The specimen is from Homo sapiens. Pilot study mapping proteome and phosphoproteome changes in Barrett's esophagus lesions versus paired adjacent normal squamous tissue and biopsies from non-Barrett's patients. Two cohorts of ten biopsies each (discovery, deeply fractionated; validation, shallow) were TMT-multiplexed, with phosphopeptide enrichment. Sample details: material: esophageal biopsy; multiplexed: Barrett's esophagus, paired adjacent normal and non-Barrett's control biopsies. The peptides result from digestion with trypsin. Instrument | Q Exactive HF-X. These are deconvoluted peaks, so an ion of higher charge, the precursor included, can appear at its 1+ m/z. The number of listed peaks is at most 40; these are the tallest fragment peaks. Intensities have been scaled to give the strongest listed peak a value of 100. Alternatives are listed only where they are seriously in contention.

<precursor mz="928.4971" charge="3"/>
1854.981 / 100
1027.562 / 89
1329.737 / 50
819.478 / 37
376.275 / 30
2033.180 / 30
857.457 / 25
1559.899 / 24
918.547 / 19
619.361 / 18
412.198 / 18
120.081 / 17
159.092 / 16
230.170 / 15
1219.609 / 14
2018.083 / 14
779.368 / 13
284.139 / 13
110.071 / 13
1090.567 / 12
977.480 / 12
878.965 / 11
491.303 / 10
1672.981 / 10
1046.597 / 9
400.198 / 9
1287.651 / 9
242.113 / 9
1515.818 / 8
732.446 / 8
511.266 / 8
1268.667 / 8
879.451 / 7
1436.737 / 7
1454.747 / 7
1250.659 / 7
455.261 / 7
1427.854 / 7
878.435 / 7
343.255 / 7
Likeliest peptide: [+229.1629]-IVNGEDAVPGSWPWQVSLQDK[+229.1629]
Assignment confidence: confident, 99%
Mods: a TMT 6/10/11-plex tag on the N-terminus and a TMT 6/10/11-plex tag on K21; Formula: C121[13C]8H197N29[15N]2O37; Calculated monoisotopic mass: 2782.4696 Da; Mass error: -0.0 ppm; Share of listed intensity explained: 59%; Bonds covered: 12 of 20; Residues whose order the peaks leave open: V2-D6, A7-V8, P9-S11, P13-W14
Fragment ions:
159.092 → Imm-W
230.170 → tag ion
242.113 → int(PGS)
284.139 → int(WP)
343.255 → b1
376.275 → y1
412.198 → int(PWQ)
491.303 → y2
511.266 → int(PWQV)
619.361 → y3
732.446 → y4
819.478 → y5
857.457 → b6
878.965 → y13 2+
918.547 → y6
1027.562 → b8
1046.597 → y7
1250.659 → b11-H2O
1268.667 → b11
1329.737 → y9
1436.737 → b12-H2O
1454.747 → b12
1515.818 → y10